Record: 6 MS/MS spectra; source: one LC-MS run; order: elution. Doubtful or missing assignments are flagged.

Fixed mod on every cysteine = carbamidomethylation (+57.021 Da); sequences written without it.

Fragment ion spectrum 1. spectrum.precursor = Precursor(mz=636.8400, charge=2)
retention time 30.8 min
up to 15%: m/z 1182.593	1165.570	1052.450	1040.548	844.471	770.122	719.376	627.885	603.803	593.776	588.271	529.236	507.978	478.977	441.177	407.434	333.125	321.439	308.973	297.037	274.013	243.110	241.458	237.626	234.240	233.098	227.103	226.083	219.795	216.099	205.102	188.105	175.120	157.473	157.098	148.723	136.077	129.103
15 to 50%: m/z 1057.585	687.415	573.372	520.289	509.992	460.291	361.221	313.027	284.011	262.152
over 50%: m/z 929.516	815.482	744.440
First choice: TNQNAGNIVVSR [almost certain, 99%]
Monoisotopic mass: 1271.6582 Da
Bond coverage: 10 of 11
Precursor neutral mass: 1271.665 Da
Order not shown by the fragments: T1-N2
Explained peaks: y7 = 744.440, y8 = 815.482, y9 = 929.516, y4 = 460.291, y2 = 262.152, y3 = 361.221, y6 = 687.415, y10 = 1057.585, y5 = 573.372, y10-H2O^2 = 520.289, y1 = 175.120, b2 = 216.099, y10-NH3 = 1040.548, int(NQ) = 243.110, b5 = 529.236, b4-NH3 = 441.177, a2 = 188.105

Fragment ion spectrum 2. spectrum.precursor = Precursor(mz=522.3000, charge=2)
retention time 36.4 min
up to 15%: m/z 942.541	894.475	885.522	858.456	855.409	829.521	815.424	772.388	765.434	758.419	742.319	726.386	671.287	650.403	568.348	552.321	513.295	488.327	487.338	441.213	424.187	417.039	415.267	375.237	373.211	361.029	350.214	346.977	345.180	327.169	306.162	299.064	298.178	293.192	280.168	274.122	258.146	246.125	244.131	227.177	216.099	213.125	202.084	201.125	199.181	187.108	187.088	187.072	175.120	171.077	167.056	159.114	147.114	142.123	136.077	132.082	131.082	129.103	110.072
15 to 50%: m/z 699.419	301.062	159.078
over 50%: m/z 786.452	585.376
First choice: TGVSNPITVR [almost certain, 99%]
Monoisotopic mass: 1042.5771 Da
Bond coverage: 8 of 9
Precursor neutral mass: 1042.585 Da
Order not shown by the fragments: T8-V9
Explained peaks: y7 = 786.452, y5 = 585.376, y6 = 699.419, b2 = 159.078, y1 = 175.120, b3 = 258.146, y3 = 375.237, y5^2 = 293.192, y8 = 885.522, int(VS-CO) = 159.114, y4 = 488.327, b4-H2O = 327.169, y9 = 942.541, int(VS) = 187.108, b4 = 345.180, a2 = 131.082, int(GVS) = 244.131, int(SN) = 202.084, p-H2O^2 = 513.295, int(TV) = 201.125, y5-NH3 = 568.348, y6^2 = 350.214, b5-H2O = 441.213

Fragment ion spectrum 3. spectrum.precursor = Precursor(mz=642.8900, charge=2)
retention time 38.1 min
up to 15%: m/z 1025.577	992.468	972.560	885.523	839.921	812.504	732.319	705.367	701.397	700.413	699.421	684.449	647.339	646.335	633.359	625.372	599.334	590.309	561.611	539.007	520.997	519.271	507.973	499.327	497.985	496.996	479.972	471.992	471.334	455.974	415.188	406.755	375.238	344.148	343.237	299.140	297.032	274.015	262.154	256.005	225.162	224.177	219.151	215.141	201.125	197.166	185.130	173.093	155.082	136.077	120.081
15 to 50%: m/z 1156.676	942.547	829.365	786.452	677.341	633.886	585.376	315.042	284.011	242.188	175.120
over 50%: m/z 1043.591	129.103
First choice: KLTGVSNPITVR [almost certain, 99%]
Monoisotopic mass: 1283.7561 Da
Bond coverage: 9 of 11
Precursor neutral mass: 1283.765 Da
Order not shown by the fragments: P8-I9, T10-V11
Explained peaks: y10 = 1043.591, y7 = 786.452, y11 = 1156.676, y9 = 942.547, y5 = 585.376, p-H2O^2 = 633.886, y1 = 175.120, b2 = 242.188, y8 = 885.523, y6 = 699.421, b5 = 499.327, b3 = 343.237, b2-H2O = 224.177, a5 = 471.334, int(TV) = 201.125, y10-H2O = 1025.577, y3 = 375.238, b2-NH3 = 225.162, int(LT) = 215.141

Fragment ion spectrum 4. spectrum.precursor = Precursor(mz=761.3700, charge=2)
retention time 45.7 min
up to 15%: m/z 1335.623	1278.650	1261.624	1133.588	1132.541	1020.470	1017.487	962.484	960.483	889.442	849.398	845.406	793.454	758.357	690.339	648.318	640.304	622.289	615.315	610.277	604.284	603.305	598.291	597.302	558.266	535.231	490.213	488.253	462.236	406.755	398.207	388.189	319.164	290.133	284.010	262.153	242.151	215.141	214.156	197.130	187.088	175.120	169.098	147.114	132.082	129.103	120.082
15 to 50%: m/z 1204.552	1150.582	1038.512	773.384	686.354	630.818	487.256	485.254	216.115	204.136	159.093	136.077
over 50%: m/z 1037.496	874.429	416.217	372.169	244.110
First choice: GWQLYTSAQAPDGK [highly likely, 90%]
Monoisotopic mass: 1520.7260 Da
Bond coverage: 12 of 13
Precursor neutral mass: 1520.725 Da
Order not shown by the fragments: G1-W2
Explained peaks: y4 = 416.217, y10 = 1037.496, b3 = 372.169, y9 = 874.429, b2 = 244.110, y11 = 1150.582, y5 = 487.256, y8 = 773.384, y7 = 686.354, a2 = 216.115, y2 = 204.136, y12-H2O^2 = 630.818, b4 = 485.254, imm. W = 159.093, imm. Y = 136.077, int(QL) = 242.151, y1-H2O = 129.103, y6-NH3 = 598.291, b5 = 648.318, int(QL-CO) = 214.156, y4-H2O = 398.207, y6 = 615.315, int(AP) = 169.098, y12-NH3 = 1261.624, y1 = 147.114, int(TSAQ) = 388.189, y6-H2O = 597.302, y10-NH3 = 1020.470, y12 = 1278.650, b9-H2O = 1017.487, y3 = 319.164

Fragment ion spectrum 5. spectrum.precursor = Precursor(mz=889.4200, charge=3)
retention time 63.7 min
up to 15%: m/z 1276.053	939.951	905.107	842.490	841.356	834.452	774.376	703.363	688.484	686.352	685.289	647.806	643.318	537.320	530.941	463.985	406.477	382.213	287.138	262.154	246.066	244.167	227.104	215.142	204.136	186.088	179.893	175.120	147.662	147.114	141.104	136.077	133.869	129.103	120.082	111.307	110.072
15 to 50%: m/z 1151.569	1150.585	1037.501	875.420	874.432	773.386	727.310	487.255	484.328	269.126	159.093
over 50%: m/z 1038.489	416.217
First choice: GQTLFQN[+0.9840]PEEGWQLYTSAQAPDGK [less likely, 30%]; GQTLFQ[+0.9840]NPEEGWQLYTSAQAPDGK [less likely, 30%]; GQTLFQNPEEGWQ[+0.9840]LYTSAQAPDGK [less likely, 20%]; GQTLFQNPEEGWQLYTSAQAPDGK isolated at M+1 [less likely, 10%]
Precursor neutral mass: 2665.238 Da
Explained peaks under the best match: y4 = 416.217, int(PEEGWQ) = 727.310, y5 = 487.255, y9 = 874.432, y8 = 773.386, y10 = 1037.501, imm. W = 159.093, y11 = 1150.585, b3-H2O = 269.126, imm. F = 120.082, y7 = 686.352, b4-H2O = 382.213, b3 = 287.138, y2 = 204.136, imm. Y = 136.077, b2 = 186.088, int(TL) = 215.142, int(PE) = 227.104, y1-H2O = 129.103, y1 = 147.114

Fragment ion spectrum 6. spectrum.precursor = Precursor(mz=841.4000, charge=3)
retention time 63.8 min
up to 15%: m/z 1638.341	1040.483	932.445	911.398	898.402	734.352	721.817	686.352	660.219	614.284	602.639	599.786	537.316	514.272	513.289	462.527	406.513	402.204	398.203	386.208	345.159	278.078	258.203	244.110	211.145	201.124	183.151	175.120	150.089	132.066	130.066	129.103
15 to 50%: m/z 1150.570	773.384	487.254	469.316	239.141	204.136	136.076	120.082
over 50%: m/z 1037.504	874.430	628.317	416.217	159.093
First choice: [+42.0106]-TLFQNPEEGWQLYTSAQAPDGK [highly likely, 90%]
Monoisotopic mass: 2521.1761 Da
Bond coverage: 8 of 21
Precursor neutral mass: 2521.178 Da
Order not shown by the fragments: T1-Q11, A16-Q17, P19-D20, G21-K22
Explained peaks: y4 = 416.217, b5-H2O = 628.317, y10 = 1037.504, y9 = 874.430, imm. W = 159.093, b2-H2O = 239.141, y5 = 487.254, y11 = 1150.570, imm. Y = 136.076, y8 = 773.384, imm. F = 120.082, y2 = 204.136, y7 = 686.352, b3-H2O = 386.208, b9-H2O = 1040.483, y1-H2O = 129.103, int(GW) = 244.110, b4-H2O = 514.272, y4-H2O = 398.203

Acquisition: The analysed material came from Homo sapiens. Fragmented by HCD.